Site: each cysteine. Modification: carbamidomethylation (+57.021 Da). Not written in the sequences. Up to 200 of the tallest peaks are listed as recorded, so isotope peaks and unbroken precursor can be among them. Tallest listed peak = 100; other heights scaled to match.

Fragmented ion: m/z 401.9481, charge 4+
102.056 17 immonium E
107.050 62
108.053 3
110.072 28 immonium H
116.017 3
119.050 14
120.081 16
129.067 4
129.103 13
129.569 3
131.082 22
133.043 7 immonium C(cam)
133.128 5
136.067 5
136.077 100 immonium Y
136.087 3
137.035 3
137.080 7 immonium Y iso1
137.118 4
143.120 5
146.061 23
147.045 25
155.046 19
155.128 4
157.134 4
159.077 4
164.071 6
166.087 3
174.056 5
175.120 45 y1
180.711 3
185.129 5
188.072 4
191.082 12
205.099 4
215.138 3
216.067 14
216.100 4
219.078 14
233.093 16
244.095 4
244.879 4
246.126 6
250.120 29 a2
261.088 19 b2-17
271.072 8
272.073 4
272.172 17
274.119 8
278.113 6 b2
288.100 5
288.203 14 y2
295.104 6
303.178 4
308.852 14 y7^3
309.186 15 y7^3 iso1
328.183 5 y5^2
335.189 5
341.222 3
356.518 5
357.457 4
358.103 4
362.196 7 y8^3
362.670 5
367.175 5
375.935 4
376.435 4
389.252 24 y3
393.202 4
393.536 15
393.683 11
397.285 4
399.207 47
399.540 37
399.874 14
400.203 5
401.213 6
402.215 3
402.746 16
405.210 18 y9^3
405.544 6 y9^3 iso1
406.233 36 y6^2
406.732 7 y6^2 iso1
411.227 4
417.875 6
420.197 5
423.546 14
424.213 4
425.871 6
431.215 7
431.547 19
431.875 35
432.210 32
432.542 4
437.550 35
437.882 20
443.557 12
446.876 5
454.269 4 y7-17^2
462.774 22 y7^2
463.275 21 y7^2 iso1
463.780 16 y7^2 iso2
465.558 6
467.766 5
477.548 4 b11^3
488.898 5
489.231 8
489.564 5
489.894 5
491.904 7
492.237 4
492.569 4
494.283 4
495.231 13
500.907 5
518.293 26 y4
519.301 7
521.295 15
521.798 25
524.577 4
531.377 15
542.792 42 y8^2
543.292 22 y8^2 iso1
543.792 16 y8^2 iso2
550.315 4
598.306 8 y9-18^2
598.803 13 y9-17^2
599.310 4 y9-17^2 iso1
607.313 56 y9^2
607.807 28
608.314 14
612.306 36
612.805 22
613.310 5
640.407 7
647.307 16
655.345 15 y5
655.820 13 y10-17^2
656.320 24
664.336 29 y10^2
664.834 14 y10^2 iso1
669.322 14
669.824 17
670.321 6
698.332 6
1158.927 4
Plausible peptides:
#1 NYNECIRHETIR [0.99]
Elemental formula: C66H105N23O22S; Cleavages seen: 10 of 11; Taxon: Homo sapiens; Observed mass: 1603.763 Da; Order not shown by the fragments: N1-Y2

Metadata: The material is from Homo sapiens. Sample details: extract: whole proteome; method: triplex SILAC (light/medium/heavy), basic reversed-phase fractionation, Q Exactive; silac mix: light DMSO, medium lenalidomide 1 uM, heavy lenalidomide 10 uM; fraction: 15. The proteins underwent trypsin digestion. The method of fragmentation was HCD.